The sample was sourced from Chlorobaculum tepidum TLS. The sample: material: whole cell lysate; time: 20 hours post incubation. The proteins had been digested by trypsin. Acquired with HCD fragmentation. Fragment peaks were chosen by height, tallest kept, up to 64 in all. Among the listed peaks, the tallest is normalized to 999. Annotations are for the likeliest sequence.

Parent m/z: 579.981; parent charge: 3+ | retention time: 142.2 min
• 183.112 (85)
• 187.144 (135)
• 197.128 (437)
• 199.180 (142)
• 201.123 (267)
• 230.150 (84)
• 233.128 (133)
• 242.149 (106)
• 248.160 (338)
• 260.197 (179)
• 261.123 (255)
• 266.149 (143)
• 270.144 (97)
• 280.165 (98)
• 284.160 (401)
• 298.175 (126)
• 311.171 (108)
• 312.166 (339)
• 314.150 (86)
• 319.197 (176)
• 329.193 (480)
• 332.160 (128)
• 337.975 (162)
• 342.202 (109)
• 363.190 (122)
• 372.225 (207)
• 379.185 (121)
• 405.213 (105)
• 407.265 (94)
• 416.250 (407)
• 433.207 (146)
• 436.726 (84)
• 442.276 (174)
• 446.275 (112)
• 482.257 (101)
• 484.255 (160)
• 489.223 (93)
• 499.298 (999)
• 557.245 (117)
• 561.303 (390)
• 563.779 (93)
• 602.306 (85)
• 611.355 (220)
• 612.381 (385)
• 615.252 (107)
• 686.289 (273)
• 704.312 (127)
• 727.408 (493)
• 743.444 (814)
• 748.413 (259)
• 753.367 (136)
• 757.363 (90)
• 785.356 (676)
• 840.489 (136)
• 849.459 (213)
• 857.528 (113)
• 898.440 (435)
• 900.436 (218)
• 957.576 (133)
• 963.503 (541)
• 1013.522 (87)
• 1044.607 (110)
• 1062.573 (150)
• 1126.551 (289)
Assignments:
- 329.193: y3
- 442.276: y4
- 499.298: y5
- 612.381: y6
- 727.408: y7
- 840.489: y8
- 615.252: b5
- 686.289: b6
- 785.356: b7
- 898.440: b8
- 1126.551: b10
- 563.779: b10²⁺
- 312.166: y3-NH3
- 757.363: a7
- 342.202: int(LLD)
Possible peptides:
1. YGEHQAVLLDLGLPGR - 99%
Theoretical neutral mass: 1736.9210 Da | Backbone bonds with an ion: 9 of 15 | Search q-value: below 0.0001 | Protein match: DNA-binding response regulator (CT0194, Q8KFX6) | Organism: Chlorobaculum tepidum | Order not fixed by the main ion series: Y1-Q5, P14-R16
Probable co-eluting peptide: LSTLPSIWIK (2+), giving b2 201.123, y2 260.197, y3 446.275, y6 743.444, y8 957.576, y9 1044.607